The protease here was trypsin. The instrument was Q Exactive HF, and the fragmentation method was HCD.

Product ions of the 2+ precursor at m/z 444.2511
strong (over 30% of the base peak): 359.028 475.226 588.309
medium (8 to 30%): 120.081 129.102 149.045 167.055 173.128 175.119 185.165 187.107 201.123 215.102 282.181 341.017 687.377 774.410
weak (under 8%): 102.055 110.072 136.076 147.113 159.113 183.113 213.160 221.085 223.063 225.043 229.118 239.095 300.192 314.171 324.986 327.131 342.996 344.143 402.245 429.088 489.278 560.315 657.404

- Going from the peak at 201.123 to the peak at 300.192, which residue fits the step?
  Observed 99.069, residue mass 99.068, matched to valine (V).

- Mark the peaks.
  588.31 y5 | 475.23 y4 | 774.41 y7 | 687.38 y6 | 175.12 y1 | 201.12 b2 | 173.13 a2 | 282.18 b3-H2O | 183.11 b2-H2O | 102.06 immonium E | 300.19 b3

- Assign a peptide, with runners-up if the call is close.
  LSVLGNER - almost certain

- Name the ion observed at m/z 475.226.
  What appears at m/z 475.226 is y4, namely the last 4 residues (GNER), charge 1+.

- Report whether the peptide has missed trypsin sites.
  The peptide contains none.